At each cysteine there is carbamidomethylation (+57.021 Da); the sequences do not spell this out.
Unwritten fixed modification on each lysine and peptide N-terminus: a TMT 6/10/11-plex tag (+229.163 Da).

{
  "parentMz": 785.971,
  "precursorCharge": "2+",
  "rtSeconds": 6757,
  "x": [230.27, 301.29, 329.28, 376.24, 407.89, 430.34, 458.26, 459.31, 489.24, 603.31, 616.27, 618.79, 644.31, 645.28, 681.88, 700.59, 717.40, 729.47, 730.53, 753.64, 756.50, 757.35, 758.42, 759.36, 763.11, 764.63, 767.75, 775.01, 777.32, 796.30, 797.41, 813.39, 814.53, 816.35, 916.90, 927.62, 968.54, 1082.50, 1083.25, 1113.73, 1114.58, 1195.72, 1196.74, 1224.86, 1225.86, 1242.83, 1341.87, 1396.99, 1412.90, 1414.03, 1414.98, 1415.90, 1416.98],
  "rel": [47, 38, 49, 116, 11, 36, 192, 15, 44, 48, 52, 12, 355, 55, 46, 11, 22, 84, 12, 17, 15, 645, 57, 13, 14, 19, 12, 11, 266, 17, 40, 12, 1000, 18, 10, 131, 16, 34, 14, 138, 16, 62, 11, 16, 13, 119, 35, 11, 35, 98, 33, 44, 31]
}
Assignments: 376.24 y1, 489.24 y2, 603.31 y3, 717.40 y4, 814.53 y5, 927.62 y6, 1113.73 y7, 1242.83 y8, 329.28 b1, 458.26 b2, 644.31 b3, 757.35 b4, 968.54 b6, 1082.50 b7, 1195.72 b8, 797.41 y5-NH3, 301.29 a1, 430.34 a2, 616.27 a3, 729.47 a4, 777.32 p-H2O²⁺, 459.31 b2 M+1, 645.28 b3 M+1, 758.42 b4 M+1, 1114.58 y7 M+1, 1196.74 b8 M+1
Suggested sequence: VEWIPNNIK
Reliability: 0.99
Matched intensity: 85%
Bonds covered: 8 of 8
Precursor neutral mass: 1569.927 Da

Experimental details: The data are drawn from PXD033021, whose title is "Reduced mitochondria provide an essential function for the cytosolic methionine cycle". Biological source: Paratrimastix pyriformis. Recorded for this sample: material: cells; tmt channels: differential centrifugation subcellular fractions (LOPIT). The proteins had been digested by trypsin. Tandem mass spectra were obtained on Orbitrap Fusion by means of CID fragmentation. Expect fragment mass errors of up to 0.5 m/z.